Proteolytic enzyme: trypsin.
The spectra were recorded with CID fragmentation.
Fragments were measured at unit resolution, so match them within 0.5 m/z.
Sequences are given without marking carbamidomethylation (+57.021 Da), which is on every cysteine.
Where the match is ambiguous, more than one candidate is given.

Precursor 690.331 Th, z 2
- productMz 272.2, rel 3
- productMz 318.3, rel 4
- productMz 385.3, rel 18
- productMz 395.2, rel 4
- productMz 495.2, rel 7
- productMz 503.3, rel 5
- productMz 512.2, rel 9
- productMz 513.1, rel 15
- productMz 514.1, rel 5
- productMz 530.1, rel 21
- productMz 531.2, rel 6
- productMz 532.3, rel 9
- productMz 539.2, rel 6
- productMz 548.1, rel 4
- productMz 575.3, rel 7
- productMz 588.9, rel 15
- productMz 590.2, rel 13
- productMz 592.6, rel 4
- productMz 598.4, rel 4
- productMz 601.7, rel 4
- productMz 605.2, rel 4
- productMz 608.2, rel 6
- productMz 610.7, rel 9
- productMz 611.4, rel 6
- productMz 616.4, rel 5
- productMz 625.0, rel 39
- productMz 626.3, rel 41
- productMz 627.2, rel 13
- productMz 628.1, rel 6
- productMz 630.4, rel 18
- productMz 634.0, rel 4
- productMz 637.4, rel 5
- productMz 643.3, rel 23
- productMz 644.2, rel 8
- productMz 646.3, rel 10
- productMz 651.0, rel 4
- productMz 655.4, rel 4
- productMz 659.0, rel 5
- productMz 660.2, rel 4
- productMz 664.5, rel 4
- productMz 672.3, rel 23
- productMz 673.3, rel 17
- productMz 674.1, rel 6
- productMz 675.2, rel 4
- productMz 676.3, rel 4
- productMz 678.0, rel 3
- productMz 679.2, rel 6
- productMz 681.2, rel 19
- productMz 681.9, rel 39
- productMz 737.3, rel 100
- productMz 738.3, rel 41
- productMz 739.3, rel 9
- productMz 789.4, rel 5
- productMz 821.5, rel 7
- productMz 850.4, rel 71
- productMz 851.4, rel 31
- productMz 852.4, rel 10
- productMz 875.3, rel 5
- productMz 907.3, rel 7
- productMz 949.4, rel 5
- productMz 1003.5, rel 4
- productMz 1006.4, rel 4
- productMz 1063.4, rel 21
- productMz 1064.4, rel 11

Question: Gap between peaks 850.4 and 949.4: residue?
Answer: The step is 99.0; valine (V) has residue mass 99.1 and matches it.

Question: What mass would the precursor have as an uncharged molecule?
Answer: 1378.647 Da, calculated as (m/z − 1.00728) × 2.

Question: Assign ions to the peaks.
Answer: y3 +YGR (395.2), y5 +GS (539.2), y7 +PT (737.3), y8 +L (850.4), y9 +V (949.4), y10 +G (1006.4), y11 +G (1063.4), y11²⁺ (532.3), y12²⁺ +D (590.2), b6 (530.1), b7 +L (643.3), b6-H2O (512.2), b6-NH3 (513.1), b7-NH3 (626.3), precursor-H2O²⁺ (681.2), b6-NH3 13C (514.1), b6 13C (531.2), b7-NH3 13C (627.2), b7 13C (644.2), y7 13C (738.3), y8 13C (851.4), y11 13C (1064.4)

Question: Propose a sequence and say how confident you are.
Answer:
- NSDGGVLPTGSYGR (near certain, 99%)

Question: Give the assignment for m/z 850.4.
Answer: m/z 850.4 represents y8, namely the last 8 residues (LPTGSYGR), charge 1+.

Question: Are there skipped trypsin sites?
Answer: None present.

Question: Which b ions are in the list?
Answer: b6 and b7.